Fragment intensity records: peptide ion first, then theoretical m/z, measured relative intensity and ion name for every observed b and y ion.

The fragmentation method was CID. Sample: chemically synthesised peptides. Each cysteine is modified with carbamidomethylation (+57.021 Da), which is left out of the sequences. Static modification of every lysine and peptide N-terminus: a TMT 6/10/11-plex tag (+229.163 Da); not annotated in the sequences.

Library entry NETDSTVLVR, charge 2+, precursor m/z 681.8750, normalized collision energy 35
274.187	2	y2
344.213	14	b1
387.271	4	y3
445.751	10	y8++
473.256	31	b2
486.340	4	y4
574.303	11	b3
587.388	6	y5
674.420	100	y6
689.330	85	b4
776.362	8	b5
789.446	8	y7
877.410	20	b6
890.494	35	y8
976.478	32	b7
1019.537	15	y9
1089.562	37	b8
1188.631	25	b9

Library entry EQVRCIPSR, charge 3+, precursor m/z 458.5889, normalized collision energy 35
131.579	1	y2++
175.119	20	y1
262.151	6	y2
359.213	77	b1
371.724	27	b4++
394.713	2	y6++
444.248	15	y7++
451.739	11	b5++
472.288	19	y4
487.271	31	b2
508.281	100	b6++
556.808	11	b7++
586.340	56	b3
600.324	100	b8++
632.318	35	y5
742.441	1	b4
1015.556	1	b6

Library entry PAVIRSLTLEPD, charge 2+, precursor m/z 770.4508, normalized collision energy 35
231.098	5	y2
398.260	3	b2
427.276	1	b6++
483.819	1	b7++
497.328	4	b3
534.342	5	b8++
590.884	11	b9++
607.343	1	y11++
610.413	4	b4
655.406	100	b10++
703.932	18	b11++
930.489	3	y8
966.630	3	b7
1043.573	4	y9
1067.677	5	b8
1142.642	2	y10
1180.761	6	b9
1309.804	20	b10

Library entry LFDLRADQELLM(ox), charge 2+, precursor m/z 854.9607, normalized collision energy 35
279.137	2	y2
343.254	7	b1
490.323	4	b2
530.803	16	b7++
594.832	4	b8++
605.350	93	b3
649.323	3	y5
659.354	22	b9++
715.896	39	b10++
718.434	3	b4
764.349	1	y6
772.438	100	b11++
874.535	2	b5
945.572	1	b6
991.488	1	y8
1060.599	25	b7
1104.572	45	y9
1188.657	2	b8
1219.599	2	y10
1317.700	4	b9
1366.667	4	y11
1430.784	6	b10
1543.868	3	b11

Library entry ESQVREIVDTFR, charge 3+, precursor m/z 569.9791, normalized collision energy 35
175.119	5	y1
322.187	1	y2
359.213	4	b1
415.240	9	b5++
423.235	57	y3
446.245	2	b2
479.761	7	b6++
518.283	1	y8++
536.303	6	b7++
538.262	7	y4
574.303	5	b3
585.838	5	b8++
637.330	8	y5
643.351	100	b9++
673.372	5	b4
675.362	6	y11++
693.875	13	b10++
750.414	6	y6
767.409	11	b11++
879.457	5	y7

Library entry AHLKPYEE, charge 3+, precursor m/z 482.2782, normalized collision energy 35
277.103	1	y2
438.266	3	b2
454.808	100	b4++
537.219	20	y4
584.866	6	b6++
649.387	6	b7++

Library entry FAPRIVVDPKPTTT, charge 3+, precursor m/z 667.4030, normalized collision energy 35
351.218	3	b4++
377.239	1	b1
419.214	1	y4
448.276	2	b2
457.295	2	b6++
506.829	2	b7++
564.342	100	b8++
593.848	2	y9++
612.869	3	b9++
776.472	1	y5
791.498	4	b10++
812.485	2	y13++
873.524	53	y6
988.551	1	y7
1127.677	4	b8

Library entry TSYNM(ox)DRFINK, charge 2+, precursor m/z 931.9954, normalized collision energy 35
331.218	4	b1
376.276	18	y1
418.250	2	b2
453.790	4	y5++
490.319	13	y2
511.303	1	y6++
581.313	4	b3
603.403	6	y3
641.842	4	y8++
687.340	2	b9++
695.356	8	b4
723.374	4	y9++
744.361	11	b10++
750.471	9	y4
766.890	4	y10++
842.392	5	b5
906.572	100	y5
957.419	52	b6
1021.599	6	y6
1113.520	3	b7
1168.635	2	y7
1260.588	3	b8
1282.677	4	y8
1373.672	6	b9
1445.741	2	y9
1487.715	5	b10
1532.773	2	y10

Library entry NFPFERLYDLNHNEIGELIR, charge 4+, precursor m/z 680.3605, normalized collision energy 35
344.213	1	b1
401.287	6	y3
491.282	4	b2
510.777	2	b6++
529.271	1	y13+++
530.330	3	y4
540.793	8	y9++
567.319	3	b7++
587.351	49	y5
588.334	14	b3
592.640	17	b12+++
597.815	3	y10++
618.999	7	y15+++
630.655	64	b13+++
648.851	4	b8++
654.357	21	y11++
662.013	10	y16+++
700.435	29	y6
706.364	100	b9++
711.870	12	y12++
730.371	5	b16+++
735.403	2	b4
743.387	2	y18+++
762.906	7	b10++
773.385	8	b17+++
792.410	1	y19+++
793.402	3	y13++
811.080	17	b18+++
819.927	72	b11++
829.478	22	y7
848.774	6	b19+++
849.944	4	y14++
864.445	4	b5
888.457	14	b12++
943.521	21	y8
945.478	4	b13++